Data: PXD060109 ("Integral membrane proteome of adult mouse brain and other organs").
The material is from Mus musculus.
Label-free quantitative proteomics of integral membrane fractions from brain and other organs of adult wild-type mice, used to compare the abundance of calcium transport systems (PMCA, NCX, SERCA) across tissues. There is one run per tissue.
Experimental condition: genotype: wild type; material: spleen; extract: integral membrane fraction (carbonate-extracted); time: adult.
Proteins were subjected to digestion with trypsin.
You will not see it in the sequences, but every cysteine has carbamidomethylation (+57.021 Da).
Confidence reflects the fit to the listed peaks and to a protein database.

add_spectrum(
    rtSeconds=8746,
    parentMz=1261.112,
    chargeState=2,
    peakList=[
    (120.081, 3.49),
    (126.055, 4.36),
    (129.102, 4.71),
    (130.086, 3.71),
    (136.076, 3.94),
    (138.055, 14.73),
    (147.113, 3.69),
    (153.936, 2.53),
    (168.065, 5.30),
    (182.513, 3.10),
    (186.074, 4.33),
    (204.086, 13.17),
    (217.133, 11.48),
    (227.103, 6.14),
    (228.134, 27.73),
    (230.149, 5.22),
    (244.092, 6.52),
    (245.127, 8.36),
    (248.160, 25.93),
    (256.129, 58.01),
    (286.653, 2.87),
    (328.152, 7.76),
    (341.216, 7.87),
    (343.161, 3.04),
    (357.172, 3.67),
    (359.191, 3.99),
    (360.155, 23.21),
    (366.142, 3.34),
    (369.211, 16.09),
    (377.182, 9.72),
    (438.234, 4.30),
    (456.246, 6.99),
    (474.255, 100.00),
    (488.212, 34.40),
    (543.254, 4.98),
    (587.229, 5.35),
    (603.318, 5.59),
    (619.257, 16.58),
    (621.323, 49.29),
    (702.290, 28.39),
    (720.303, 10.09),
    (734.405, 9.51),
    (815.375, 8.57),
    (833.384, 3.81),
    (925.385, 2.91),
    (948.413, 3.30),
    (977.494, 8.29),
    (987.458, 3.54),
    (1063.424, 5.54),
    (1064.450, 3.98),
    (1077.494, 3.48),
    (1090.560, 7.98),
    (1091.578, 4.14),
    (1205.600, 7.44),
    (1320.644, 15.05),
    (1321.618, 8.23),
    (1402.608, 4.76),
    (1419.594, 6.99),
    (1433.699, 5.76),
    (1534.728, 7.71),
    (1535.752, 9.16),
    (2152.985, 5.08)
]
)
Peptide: (+27.99)-NIIPFDQMTIDDLNEIFPETK - 0.85
Chemical formula: C113H173N25O38S
Calculated mass: 2520.2094 Da
Explained intensity: 71%
Bond coverage: 12 of 20
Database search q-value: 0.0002
Neutral mass: 2520.209 Da
What each peak is:
120.081 → Imm-F
129.102 → y1-H2O
130.086 → y1-NH3
147.113 → y1
217.133 → internal-PF-CO
227.103 → internal-PE
228.134 → a2
230.149 → y2-H2O
244.092 → internal-DQ
245.127 → internal-PF
248.160 → y2
256.129 → b2
328.152 → internal-PET
341.216 → a3
343.161 → internal-DLN
359.191 → y3-H2O
360.155 → internal-PFD
369.211 → b3
456.246 → y4-H2O
474.255 → y4
488.212 → internal-PFDQ
619.257 → internal-PFDQM
621.323 → y5
720.303 → internal-PFDQMT
734.405 → y6
977.494 → y8
987.458 → b8
1205.600 → y10
1320.644 → y11
1433.699 → y12
2152.985 → y18